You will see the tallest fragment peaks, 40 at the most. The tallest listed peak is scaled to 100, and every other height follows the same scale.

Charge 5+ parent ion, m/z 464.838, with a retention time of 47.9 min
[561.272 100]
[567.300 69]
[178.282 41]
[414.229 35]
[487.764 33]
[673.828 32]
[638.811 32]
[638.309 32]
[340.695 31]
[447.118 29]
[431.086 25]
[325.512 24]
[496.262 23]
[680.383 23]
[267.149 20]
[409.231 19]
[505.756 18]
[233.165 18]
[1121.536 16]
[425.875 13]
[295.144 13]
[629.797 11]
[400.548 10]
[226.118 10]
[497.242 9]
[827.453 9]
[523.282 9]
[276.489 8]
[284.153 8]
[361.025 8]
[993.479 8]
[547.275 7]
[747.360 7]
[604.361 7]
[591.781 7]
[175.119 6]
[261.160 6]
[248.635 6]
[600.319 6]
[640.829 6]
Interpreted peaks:
175.119 y1
409.231 y3
496.262 y4
248.635 y4++
567.300 y5
284.153 y5++
680.383 y6
340.695 y6++
827.453 y7
414.229 y7++
276.489 y7+++
487.764 y8++
325.512 y8+++
523.282 y9++
600.319 y11++
400.548 y11+++
226.118 b4++
993.479 b8
497.242 b8++
1121.536 b9
561.272 b9++
638.309 b11++
425.875 b11+++
673.828 b12++
747.360 b13++
629.797 b11-NH3++
233.165 internal FL-CO
261.160 internal FL
267.149 internal FF-CO
295.144 internal FF
638.811 b11++ iso1
Shortlist:
- AEHLLHEYQPGAFFLASPHR (0.99)
Modified residues: none; Explained intensity: 81%; Backbone bonds with an ion: 11 of 19; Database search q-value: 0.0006

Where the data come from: The sample was prepared from Bacillus subtilis subsp. subtilis str. 168. Cells crosslinked in suspension with DSSO, lysed; soluble proteome fractionated by protein SEC into pools; tryptic digestion; crosslinked peptides enriched by SCX and separated by peptide SEC; Orbitrap Fusion Lumos or Q Exactive HF LC-MS/MS. Recorded for this sample: strain: 168; material: cells, soluble proteome; treatment: in-cell crosslinking with DSSO; extract: crosslinked peptides enriched by cation exchange and size exclusion chromatography. Digestion was done with trypsin. Note that the instrument was Orbitrap Fusion Lumos.